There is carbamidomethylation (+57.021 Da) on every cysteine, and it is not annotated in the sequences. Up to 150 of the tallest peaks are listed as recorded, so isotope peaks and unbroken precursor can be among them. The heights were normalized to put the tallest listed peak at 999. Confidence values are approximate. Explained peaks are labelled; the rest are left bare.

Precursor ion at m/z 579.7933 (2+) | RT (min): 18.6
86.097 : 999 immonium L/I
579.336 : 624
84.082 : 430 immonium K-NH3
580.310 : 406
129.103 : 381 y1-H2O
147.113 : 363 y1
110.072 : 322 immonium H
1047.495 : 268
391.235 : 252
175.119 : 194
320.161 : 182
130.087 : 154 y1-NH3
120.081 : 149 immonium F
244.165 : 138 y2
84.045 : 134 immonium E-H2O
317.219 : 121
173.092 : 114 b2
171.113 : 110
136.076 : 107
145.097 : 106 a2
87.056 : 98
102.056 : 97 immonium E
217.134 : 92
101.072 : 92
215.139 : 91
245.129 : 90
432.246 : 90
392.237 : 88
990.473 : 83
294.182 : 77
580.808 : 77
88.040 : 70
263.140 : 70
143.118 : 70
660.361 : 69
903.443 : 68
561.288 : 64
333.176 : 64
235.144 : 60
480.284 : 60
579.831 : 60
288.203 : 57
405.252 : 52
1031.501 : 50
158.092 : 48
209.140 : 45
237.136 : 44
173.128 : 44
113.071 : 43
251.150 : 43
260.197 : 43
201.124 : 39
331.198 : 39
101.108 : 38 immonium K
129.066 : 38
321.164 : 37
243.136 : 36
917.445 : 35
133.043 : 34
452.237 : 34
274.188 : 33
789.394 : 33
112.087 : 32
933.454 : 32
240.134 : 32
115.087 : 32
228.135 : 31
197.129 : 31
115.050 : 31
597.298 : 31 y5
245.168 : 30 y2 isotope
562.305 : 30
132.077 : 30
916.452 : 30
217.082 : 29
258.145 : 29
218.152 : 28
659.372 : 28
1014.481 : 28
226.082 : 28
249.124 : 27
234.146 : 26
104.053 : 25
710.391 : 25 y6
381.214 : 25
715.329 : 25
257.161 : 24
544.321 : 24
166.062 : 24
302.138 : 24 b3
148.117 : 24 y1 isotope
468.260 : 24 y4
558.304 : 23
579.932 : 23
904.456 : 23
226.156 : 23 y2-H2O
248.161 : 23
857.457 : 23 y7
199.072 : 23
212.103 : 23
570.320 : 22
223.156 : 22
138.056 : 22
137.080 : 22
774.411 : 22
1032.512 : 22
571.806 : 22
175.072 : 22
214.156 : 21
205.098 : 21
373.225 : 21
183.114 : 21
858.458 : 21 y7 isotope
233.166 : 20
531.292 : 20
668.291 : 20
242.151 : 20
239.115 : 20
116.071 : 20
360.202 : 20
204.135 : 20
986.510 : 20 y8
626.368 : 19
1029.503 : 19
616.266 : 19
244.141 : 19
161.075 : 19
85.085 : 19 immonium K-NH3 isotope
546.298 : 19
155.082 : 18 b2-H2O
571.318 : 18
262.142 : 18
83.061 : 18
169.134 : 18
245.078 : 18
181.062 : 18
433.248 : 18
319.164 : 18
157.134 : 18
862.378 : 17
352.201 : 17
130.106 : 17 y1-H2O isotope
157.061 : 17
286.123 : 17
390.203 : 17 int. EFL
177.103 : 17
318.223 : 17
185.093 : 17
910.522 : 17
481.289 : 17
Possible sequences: {"TAEFLESHPK": "almost certain"}
Mods: none | Share of listed intensity explained: 37% | Bonds covered: 7 of 9 | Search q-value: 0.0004 | Measured neutral mass: 1157.572 Da | Stretches of unproven order: T1-A2, S7-H8

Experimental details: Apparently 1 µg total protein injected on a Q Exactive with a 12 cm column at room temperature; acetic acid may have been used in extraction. Proteolysis: trypsin. How were the ions fragmented? By HCD.